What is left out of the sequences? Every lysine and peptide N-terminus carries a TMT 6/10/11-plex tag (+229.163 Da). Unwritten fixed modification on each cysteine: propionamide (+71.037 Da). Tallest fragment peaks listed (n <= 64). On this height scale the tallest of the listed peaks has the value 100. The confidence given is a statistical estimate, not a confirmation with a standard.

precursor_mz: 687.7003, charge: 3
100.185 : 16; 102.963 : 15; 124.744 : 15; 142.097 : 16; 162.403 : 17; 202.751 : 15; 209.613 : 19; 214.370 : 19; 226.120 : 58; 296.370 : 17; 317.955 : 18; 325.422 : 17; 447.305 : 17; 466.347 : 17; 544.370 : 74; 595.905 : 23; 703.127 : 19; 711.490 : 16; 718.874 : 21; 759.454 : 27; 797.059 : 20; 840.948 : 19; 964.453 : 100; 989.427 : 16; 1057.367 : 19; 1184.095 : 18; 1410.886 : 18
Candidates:
#1 M[+15.9949]ADCGGLPQISQPAK	90%
Mods: oxidation on M1 | Formula: C82[13C]8H151N21[15N]2O27S2 | Matched intensity: 33% | Backbone bonds with an ion: 4 of 14 | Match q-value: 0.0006 | From protein: Protein NDRG1 (Ndrg1, Q62433) | Species: Mus musculus | Neutral mass: 2060.079 Da
What each peak is: y2 (447.305) | y3 (544.370) | y5 (759.454) | b7 (964.453)

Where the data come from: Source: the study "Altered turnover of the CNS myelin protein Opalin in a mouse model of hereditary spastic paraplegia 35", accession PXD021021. Sample species: Mus musculus. Recorded for this sample: material: brain myelin; mixed conditions: wild type and FA2H knockout at 6, 13 and 17 months. Digestion: trypsin. The spectra were recorded on LTQ Orbitrap Velos. Charge deconvolution was applied to those fragments whose charge was readable.